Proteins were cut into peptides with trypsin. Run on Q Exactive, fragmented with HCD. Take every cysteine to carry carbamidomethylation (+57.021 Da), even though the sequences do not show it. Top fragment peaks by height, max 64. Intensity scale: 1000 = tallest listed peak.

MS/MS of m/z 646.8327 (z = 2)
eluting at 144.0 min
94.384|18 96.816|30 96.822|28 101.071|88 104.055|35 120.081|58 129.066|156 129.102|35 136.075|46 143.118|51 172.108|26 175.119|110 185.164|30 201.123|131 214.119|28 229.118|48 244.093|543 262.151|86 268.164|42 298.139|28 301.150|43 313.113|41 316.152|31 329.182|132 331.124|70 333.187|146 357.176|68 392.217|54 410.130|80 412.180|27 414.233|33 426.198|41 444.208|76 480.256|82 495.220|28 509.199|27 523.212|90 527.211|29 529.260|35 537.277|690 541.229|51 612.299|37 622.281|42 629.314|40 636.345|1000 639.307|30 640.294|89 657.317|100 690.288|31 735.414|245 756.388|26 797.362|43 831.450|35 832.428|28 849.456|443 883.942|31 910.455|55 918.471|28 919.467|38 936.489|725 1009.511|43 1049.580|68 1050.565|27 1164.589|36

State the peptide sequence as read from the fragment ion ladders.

The precursor at m/z 646.8327 with charge 2+ has a neutral mass of 1291.651 Da.

y ladder (C-terminus first), start = water + proton (19.018):
y1 175.119: +156.101 = R
y2 262.151: +87.032 = S
y3 333.187: +71.036 = A
y4 480.256: +147.069 = F
y5 537.277: +57.021 = G
y6 636.345: +99.068 = V
y7 735.414: +99.069 = V
y8 849.456: +114.042 = N
y9 936.489: +87.033 = S
y10 1049.580: +113.091 = L/I
y11 1164.589: +115.009 = D
Last y ion to whole peptide (MH+): 128.07 = possibly Q, or A + G

b ions, from the N-terminus, starting at a proton (1.007):
b? 129.066: +128.059 = possibly Q, or A + G
b? 244.093: +115.027 = D
b? 357.176: +113.083 = L/I
b? 444.208: +87.032 = S
b? 657.317: +213.109 = possibly G + R, or N + V
b? 756.388: +99.071 = V

The steps fix <gap 128.059>DLSNVVGFASR, where a mass stands for residues that they leave open. Each L may be isoleucine.

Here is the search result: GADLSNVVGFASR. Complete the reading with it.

Gap 128.059 -> GA (128.059)
The whole peptide comes to 1291.652 Da, against 1291.651 measured.

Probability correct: 0.99
Assigned peaks: 101.07 a2 | 120.08 F immonium | 129.07 b2 | 175.12 y1 | 201.12 internal LS | 214.12 internal NV | 229.12 internal DL | 244.09 b3 | 262.15 y2 | 298.14 internal DLS-H2O | 301.15 internal SNV | 316.15 internal DLS | 329.18 a4 | 333.19 y3 | 357.18 b4 | 414.23 internal LSNV | 426.20 b5-H2O | 444.21 b5 | 480.26 y4 | 537.28 y5 | 541.23 b6-NH3 | 636.35 y6 | 639.31 b7-H2O | 640.29 b7-NH3 | 657.32 b7 | 735.41 y7 | 756.39 b8 | 831.45 y8-H2O | 832.43 y8-NH3 | 849.46 y8 | 918.47 y9-H2O | 919.47 y9-NH3 | 936.49 y9 | 1049.58 y10 | 1164.59 y11